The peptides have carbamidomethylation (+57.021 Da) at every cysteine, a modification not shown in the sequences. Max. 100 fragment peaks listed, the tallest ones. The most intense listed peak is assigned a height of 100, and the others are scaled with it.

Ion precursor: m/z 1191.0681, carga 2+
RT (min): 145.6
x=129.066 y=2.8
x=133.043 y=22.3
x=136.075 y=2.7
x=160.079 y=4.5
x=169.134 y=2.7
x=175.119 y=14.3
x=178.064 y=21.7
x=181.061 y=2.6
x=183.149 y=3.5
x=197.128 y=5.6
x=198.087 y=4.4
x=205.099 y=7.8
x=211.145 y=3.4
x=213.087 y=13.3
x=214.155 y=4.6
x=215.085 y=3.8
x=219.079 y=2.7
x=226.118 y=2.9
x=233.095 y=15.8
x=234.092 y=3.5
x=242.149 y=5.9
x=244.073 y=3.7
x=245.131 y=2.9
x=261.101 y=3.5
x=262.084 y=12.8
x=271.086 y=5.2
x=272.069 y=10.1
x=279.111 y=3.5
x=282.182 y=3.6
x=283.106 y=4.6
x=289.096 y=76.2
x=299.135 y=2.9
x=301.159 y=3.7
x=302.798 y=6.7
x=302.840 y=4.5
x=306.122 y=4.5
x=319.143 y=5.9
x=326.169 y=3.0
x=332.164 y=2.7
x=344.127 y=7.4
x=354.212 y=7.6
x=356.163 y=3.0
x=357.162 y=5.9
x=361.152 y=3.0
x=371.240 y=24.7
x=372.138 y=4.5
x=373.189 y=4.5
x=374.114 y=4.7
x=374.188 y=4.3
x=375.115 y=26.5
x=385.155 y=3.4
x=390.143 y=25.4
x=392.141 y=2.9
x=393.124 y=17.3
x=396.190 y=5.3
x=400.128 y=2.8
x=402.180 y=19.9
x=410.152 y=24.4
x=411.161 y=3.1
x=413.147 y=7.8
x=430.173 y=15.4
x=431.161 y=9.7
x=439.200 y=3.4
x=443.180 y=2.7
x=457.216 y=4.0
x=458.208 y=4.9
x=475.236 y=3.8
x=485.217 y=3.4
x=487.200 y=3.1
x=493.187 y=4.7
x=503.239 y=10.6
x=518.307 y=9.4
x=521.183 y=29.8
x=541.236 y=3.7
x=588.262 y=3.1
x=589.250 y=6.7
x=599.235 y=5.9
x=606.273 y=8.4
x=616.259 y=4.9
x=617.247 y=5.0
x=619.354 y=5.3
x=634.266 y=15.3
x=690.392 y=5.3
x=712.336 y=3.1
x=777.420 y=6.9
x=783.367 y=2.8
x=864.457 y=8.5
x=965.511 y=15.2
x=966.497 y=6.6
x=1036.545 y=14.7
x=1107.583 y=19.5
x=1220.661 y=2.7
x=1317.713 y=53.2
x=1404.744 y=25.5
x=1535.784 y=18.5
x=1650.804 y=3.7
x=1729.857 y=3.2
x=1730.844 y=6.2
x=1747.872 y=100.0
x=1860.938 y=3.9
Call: MTCQLPDMSPIAATSSATFPVR [50%]; else MTCQIPDMSPIAATSSATFPVR [50%]
Leucine and isoleucine cannot be told apart here.
Measured neutral mass: 2380.122 Da
Assigned peaks (best match): 1747.872 (y17); 289.096 (int CQ); 1317.713 (y13); 521.183 (b4); 375.115 (b3-18); 1404.744 (y14); 390.143 (int TCQ); 371.240 (y3); 133.043 (immonium C(cam)); 402.180 (int CQL); 1107.583 (y11); 1535.784 (y15); 393.124 (b3); 233.095 (b2); 634.266 (b5); 965.511 (y9); 1036.545 (y10); 175.119 (y1); 213.087 (int PD); 262.084 (int TC); 431.161 (int PDMS); 518.307 (y4); 864.457 (y8); 606.273 (a5); 205.099 (a2); 354.212 (y3-17); 344.127 (int PDM); 777.420 (y7); 1730.844 (y17-17); 242.149 (int QL); 197.128 (int PV); 619.354 (y5); 690.392 (y6); 617.247 (b5-17); 616.259 (b5-18); 493.187 (a4); 214.155 (int QL-28); 1860.938 (y18); 215.085 (b2-18); 1650.804 (y16); 244.073 (int TC-18); 282.182 (int PIA); 261.101 (int CQ-28); 183.149 (int LP-28); 234.092 (int TC-28); 211.145 (int LP); 1729.857 (y17-18); 326.169 (int LPD); 169.134 (int PV-28); 1220.661 (y12); 219.079 (int MS)

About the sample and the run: Organisms in this study: Candida albicans and Proteus mirabilis HI4320. Digestion enzyme: trypsin. The peptides were measured on Q Exactive HF.